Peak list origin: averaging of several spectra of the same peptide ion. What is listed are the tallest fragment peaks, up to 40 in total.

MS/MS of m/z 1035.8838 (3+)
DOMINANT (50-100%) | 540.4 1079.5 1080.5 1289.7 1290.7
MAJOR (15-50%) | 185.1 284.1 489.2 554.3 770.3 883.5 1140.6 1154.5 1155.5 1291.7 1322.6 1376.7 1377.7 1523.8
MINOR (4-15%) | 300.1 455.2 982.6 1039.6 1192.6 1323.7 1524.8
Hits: {"LGNGISVQGNVDPAFLFSPLPVLTDEIHR": "99%"}
Modified residues: none
Formula: C141H221N37O42
Calculated mass: 3104.6295 Da
Explained intensity: 88%
Cleavages seen: 14 of 28
Fragment annotation: 554.3 is y4, 770.3 is y6, 883.5 is y7, 982.6 is y8, 1079.5 is y9, 540.4 is y9^2, 1192.6 is y10, 1289.7 is y11, 1376.7 is y12, 1523.8 is y13, 1140.6 is y20^2, 455.2 is b5, 1039.6 is b11, 1154.5 is b12, 1322.6 is b14, 1080.5 is y9 iso1, 1155.5 is b12 iso1, 1290.7 is y11 iso1, 1323.7 is b14 iso1, 1377.7 is y12 iso1, 1524.8 is y13 iso1

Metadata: Sampled organism(s): Zea mays. Fragmented using HCD. Fragments were measured at unit resolution, so match them within 0.5 m/z.